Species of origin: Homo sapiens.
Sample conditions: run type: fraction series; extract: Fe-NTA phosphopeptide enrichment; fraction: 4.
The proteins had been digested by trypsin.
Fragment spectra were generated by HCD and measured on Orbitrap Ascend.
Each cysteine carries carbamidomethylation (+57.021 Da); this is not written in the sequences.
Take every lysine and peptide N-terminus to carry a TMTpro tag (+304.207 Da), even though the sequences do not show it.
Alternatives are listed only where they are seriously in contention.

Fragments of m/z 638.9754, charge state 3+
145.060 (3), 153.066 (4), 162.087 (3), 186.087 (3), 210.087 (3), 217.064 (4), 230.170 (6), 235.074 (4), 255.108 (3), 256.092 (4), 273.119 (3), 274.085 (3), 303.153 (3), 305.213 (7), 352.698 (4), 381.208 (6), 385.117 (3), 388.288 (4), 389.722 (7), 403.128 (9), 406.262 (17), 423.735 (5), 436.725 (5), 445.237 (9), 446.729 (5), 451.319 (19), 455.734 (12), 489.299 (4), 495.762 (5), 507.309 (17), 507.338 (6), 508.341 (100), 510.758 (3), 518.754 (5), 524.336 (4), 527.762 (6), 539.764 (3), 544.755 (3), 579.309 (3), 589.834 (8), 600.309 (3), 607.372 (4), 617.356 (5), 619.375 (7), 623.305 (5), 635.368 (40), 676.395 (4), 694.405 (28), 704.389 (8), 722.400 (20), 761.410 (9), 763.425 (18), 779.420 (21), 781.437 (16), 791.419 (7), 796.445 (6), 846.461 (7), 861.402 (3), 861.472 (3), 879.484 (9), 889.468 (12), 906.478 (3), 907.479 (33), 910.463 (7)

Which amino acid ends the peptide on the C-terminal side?
Lysine, i.e. K.

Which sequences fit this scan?
1) TTQSGQM[Oxidation]S[Phospho]GEGK - 98%

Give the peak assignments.
SG internal 145.060
GQ internal 186.087
QSG-18 internal 255.108
QSG internal 273.119
cleaved tag 305.213
b1 406.262
y1 451.319
y6-98^2+ 455.734
b2-18 489.299
b2 507.309
y2 508.341
a3 607.372
b3-18 617.356
y3-18 619.375
b3 635.368
y4-18 676.395
y4 694.405
b4-18 704.389
b4 722.400
b5-18 761.410
y5-98 763.425
b5 779.420
y5 861.402
a6 879.484
b6-18 889.468
b6 907.479
y6-98 910.463

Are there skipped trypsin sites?
Zero missed sites.